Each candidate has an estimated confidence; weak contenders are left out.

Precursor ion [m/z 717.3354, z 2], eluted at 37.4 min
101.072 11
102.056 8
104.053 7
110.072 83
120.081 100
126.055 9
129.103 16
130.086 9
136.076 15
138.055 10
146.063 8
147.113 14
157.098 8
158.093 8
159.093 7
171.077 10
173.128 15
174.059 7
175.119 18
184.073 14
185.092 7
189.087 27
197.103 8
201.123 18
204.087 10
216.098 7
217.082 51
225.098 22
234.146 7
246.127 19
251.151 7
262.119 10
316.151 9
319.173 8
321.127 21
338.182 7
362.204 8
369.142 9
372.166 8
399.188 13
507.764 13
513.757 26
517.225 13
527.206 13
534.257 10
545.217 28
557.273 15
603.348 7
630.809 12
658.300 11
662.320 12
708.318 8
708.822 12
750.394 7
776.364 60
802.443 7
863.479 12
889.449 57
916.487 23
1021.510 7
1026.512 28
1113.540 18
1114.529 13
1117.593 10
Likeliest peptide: [Acetyl]-MFSHLNQNTSGR
Assignment confidence: 0.99
Runners-up: n/a
Elemental formula: C59H92N20O20S; Error: +3.1 ppm; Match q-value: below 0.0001; Residues the ladder does not order: Q7-T9, S10-G11
Matched peaks: 120.081 (F immonium); 110.072 (H immonium); 776.364 (y7); 889.449 (y8); 1026.512 (y9); 545.217 (b4); 189.087 (int TS); 513.757 (y9^2+); 225.098 (int SH); 321.127 (b2); 175.119 (y1); 1113.540 (y10); 557.273 (y10^2+); 527.206 (b4-18); 517.225 (a4); 708.822 (precursor-17^2+); 662.320 (y6); 630.809 (y11^2+); 658.300 (b5); 101.072 (Q immonium); 171.077 (int TS-18); 372.166 (int FSH); 197.103 (int SH-28); 146.063 (a1); 319.173 (y3); 158.093 (y1-17); 251.151 (int HL); 216.098 (int NT); 104.053 (M immonium); 338.182 (int SHL); 174.059 (b1)
Probable second peptide in the scan: SEVTVNAQLQQSK/2 at m/z 716.38, with 147.113 (y1); 217.082 (b2); 234.146 (y2); 316.151 (b3); 362.204 (y3); 603.348 (y5); 802.443 (y7); 916.487 (y8)

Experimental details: For digestion, trypsin was used. Peptides were fragmented with HCD.